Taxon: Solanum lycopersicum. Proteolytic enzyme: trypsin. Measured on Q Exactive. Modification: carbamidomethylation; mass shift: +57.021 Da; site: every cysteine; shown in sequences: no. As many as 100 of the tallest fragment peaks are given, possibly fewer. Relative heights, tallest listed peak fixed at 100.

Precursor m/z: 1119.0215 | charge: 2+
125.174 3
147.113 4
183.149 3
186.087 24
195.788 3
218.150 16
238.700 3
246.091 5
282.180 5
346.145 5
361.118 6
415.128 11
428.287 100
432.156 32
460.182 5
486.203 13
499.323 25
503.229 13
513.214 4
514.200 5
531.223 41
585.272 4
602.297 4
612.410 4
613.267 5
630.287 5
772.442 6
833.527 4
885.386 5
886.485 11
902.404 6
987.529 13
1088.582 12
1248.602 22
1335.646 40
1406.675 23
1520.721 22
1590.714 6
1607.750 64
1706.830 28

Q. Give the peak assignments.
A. y(1) 147.113; b(2) 186.087; y(2) 218.150; internal NM 246.091; internal LAP 282.180; internal MDV 346.145; internal NMD 361.118; b(4)-17 415.128; y(4) 428.287; b(4) 432.156; y(5) 499.323; a(5) 503.229; b(5)-18 513.214; b(5)-17 514.200; b(5) 531.223; a(6) 602.297; y(6) 612.410; b(6)-17 613.267; b(6) 630.287; y(7) 772.442; y(8) 886.485; b(9) 902.404; y(9) 987.529; y(10) 1088.582; y(11) 1248.602; y(12) 1335.646; y(13) 1406.675; y(14) 1520.721; y(15)-17 1590.714; y(15) 1607.750; y(16) 1706.830

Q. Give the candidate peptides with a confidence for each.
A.
* ANMDVVSNASCTTNCLAPLAK (secure)

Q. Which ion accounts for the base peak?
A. m/z: 428.287 | Ion: y(4) | Description: the last 4 residues (PLAK), charge 1+

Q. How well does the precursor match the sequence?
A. The calculated m/z equals 1119.0216; accordingly, the error equals -0.1 ppm.

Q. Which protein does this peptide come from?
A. Glyceraldehyde-3-phosphate dehydrogenase, cytosolic (A0A3Q7IB19), residues 730 to 750.